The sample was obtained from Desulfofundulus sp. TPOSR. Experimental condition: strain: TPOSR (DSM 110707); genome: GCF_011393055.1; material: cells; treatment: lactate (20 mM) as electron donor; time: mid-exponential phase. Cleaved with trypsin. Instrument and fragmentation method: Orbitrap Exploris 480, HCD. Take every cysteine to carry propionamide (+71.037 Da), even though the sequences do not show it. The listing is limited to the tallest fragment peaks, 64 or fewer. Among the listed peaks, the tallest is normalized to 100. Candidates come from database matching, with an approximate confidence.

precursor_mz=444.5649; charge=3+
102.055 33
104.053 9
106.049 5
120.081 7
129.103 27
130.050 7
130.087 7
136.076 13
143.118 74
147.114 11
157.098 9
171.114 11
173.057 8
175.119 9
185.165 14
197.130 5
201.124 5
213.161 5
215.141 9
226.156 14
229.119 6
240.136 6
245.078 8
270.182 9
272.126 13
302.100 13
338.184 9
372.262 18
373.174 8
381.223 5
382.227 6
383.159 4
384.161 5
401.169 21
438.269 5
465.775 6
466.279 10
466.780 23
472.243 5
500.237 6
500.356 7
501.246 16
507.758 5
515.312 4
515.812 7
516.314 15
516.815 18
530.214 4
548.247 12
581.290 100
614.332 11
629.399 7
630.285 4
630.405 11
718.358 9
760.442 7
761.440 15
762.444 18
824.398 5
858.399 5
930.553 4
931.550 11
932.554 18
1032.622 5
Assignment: GLFREDLYYR
P(correct): 50%
Also possible: GIFREDLYYR (prob. 50%)
Neutral mass: 1330.673 Da
Assignments (best match):
mz,ion
102.055,immonium E
120.081,immonium F
136.076,immonium Y
143.118,a2
171.114,b2
175.119,y1
338.184,y2
501.246,y3
507.758,y7²⁺
548.247,int FRED
581.290,y8²⁺
614.332,y4
718.358,b6
858.399,y6